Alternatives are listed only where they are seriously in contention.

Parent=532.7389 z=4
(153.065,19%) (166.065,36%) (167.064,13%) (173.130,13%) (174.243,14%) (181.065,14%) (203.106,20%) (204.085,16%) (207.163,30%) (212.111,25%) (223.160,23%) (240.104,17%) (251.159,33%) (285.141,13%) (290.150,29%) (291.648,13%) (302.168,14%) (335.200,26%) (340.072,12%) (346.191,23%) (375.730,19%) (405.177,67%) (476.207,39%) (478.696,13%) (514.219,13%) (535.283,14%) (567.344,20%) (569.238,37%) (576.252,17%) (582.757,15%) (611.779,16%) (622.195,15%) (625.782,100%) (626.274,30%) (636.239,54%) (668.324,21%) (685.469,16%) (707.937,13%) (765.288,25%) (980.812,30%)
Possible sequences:
  IHKEC[+57.0215]C[+57.0215]HGDLLEC[+57.0215]ADDR 99%
Modified residues: carbamidomethylation on C5, carbamidomethylation on C6 and carbamidomethylation on C13
Molecular formula: C84H134N28O31S3
Monoisotopic mass: 2126.8932 Da
Share of listed intensity explained: 40%
Bond coverage: 8 of 16
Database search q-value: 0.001
Precursor neutral mass: 2126.926 Da
Order not shown by the fragments: I1-C5, C6-D9, D16-R17
Fragment ions:
ion	m/z
b10++	625.782
y3+	405.177
y5+	636.239
y4+	476.207
b9++	569.238
y2+	290.150
y6+	765.288
a2+	223.160
b5+	668.324

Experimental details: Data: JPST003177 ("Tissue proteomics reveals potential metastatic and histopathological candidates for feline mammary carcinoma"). Sample details: organism: Felis catus; health: feline mammary carcinoma. Protease: trypsin.